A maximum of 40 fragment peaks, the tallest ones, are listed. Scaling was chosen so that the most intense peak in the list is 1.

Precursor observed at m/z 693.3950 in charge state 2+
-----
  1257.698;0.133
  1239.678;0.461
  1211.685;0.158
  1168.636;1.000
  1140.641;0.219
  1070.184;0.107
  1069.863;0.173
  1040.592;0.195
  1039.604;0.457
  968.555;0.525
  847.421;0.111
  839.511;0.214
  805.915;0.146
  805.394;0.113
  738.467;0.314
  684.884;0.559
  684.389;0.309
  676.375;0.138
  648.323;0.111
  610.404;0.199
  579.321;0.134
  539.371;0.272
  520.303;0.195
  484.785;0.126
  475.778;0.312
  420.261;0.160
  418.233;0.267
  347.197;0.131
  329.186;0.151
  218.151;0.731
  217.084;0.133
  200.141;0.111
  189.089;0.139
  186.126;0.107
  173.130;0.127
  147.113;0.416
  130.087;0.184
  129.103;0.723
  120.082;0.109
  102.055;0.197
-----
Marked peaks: 102.055 [immonium E]; 129.103 [y(1)-H2O]; 130.087 [y(1)-NH3]; 147.113 [y(1)]; 200.141 [y(2)-H2O]; 218.151 [y(2)]; 329.186 [y(3)-H2O]; 347.197 [y(3)]; 418.233 [y(4)]; 420.261 [b(8)^2]; 475.778 [b(9)-H2O^2]; 484.785 [b(9)^2]; 520.303 [b(10)^2]; 539.371 [b(5)]; 610.404 [b(6)]; 648.323 [y(6)]; 684.389 [precursor-H2O^2]; 684.884 [precursor-NH3^2]; 738.467 [b(7)]; 839.511 [b(8)]; 847.421 [y(8)]; 968.555 [b(9)]; 1039.604 [b(10)]; 1140.641 [a(11)]; 1168.636 [b(11)]; 1211.685 [y(12)-H2O]; 1239.678 [b(12)]
Leading candidate: RIVGIAQTEAEAK
Conf.: confident, 99%
Other possibilities: none close
Mods: none
Error: +5.8 ppm
Share of listed intensity explained: 83%
From protein: Ribonuclease Y (rny, A0A8S0WH74)
Protein's organism: Acididesulfobacillus acetoxydans
Residues the ladder does not order: R1-I5

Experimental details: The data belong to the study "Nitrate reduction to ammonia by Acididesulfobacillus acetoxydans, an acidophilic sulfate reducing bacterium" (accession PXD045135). Biological source: Acididesulfobacillus acetoxydans. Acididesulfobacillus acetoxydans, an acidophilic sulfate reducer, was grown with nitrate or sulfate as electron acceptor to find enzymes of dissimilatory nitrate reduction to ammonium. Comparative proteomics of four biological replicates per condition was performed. Experimental condition: strain: DSM 29876; material: cells; medium: anoxic basal medium with glycerol and yeast extract; time: mid-exponential phase; treatment: sulfate as electron acceptor (20 mM sulfate). Proteins were proteolysed with trypsin. The measurements used Orbitrap Exploris 480 as the mass spectrometer and HCD for fragmentation.